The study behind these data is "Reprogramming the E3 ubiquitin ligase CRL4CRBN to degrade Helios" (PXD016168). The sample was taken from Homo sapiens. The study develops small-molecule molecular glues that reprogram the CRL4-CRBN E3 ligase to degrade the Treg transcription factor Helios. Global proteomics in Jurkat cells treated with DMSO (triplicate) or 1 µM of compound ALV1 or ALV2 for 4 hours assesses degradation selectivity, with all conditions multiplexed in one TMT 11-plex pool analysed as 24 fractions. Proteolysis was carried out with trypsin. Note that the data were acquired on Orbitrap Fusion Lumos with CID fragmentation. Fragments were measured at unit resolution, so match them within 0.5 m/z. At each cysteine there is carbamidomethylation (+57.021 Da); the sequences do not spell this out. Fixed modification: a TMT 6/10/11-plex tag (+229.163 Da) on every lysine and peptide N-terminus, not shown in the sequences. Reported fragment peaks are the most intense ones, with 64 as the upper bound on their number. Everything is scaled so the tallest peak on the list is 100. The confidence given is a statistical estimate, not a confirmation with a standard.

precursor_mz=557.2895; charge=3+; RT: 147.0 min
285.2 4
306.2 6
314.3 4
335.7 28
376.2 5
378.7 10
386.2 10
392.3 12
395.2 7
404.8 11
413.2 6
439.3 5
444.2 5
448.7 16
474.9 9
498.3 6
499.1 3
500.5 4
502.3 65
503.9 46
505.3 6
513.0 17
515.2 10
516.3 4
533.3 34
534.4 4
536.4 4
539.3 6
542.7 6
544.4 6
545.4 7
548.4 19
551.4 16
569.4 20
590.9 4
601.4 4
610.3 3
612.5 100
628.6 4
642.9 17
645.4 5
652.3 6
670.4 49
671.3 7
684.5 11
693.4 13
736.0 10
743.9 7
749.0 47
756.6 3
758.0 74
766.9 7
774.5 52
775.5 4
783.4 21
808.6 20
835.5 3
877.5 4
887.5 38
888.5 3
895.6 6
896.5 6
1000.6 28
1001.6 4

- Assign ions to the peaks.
  285.2 y2+ +EH
386.2 y3+ +T
533.3 y4+ +F
670.4 y5+ +H
335.7 y5++
783.4 y6+ +L
392.3 y6++
896.5 y7+ +I
448.7 y7++
544.4 b2+ +QW
645.4 b3+ +T
774.5 b4+ +E
887.5 b5+ +I
1000.6 b6+ +L
569.4 b7++ +H
642.9 b8++ +F
693.4 b9++ +T
758.0 b10++ +E
515.2 y4-H2O+
652.3 y5-H2O+
684.5 b9-H2O++
749.0 b10-H2O++
551.4 parent-H2O+++
534.4 y4+ M+1
671.3 y5+ M+1
775.5 b4+ M+1
888.5 b5+ M+1
1001.6 b6+ M+1

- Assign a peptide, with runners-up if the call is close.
  QWTEILHFTEH (0.99)

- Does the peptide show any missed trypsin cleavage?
  None were missed.